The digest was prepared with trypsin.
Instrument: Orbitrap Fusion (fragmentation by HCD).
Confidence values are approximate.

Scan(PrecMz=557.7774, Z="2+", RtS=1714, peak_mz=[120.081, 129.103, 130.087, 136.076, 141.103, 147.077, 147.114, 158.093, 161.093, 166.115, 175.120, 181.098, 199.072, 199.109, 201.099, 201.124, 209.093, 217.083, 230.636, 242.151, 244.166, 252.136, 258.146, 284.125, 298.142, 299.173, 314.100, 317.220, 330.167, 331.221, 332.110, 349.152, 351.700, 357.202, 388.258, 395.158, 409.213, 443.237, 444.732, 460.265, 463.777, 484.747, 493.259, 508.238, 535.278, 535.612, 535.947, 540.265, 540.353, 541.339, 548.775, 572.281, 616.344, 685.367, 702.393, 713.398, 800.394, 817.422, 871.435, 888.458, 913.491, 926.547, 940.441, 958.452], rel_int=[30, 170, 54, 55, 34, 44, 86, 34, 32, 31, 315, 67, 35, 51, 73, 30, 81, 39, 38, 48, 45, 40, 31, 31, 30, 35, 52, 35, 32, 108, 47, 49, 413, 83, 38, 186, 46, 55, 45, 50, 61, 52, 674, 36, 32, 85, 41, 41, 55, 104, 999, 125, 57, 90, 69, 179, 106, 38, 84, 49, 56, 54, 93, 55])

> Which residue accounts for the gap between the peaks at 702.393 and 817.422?
The gap equals 115.029 and corresponds to aspartate (D), which has a residue mass of 115.027.

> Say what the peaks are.
548.775 → p-H2O++
493.259 → y8++
351.700 → y5++
175.120 → y1
395.158 → b4-H2O
572.281 → y4-NH3
331.221 → y2
800.394 → y6-NH3
940.441 → b8
685.367 → y5-NH3
871.435 → y7-NH3
209.093 → b2-H2O
702.393 → y5
443.237 → y3-NH3
484.747 → y8-NH3++
199.109 → a2
460.265 → y3
888.458 → y7
409.213 → y6++
444.732 → y7++
817.422 → y6
508.238 → b5-H2O
158.093 → y1-NH3
284.125 → internal PAD
298.142 → b3

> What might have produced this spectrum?
EPADLEERR (0.99)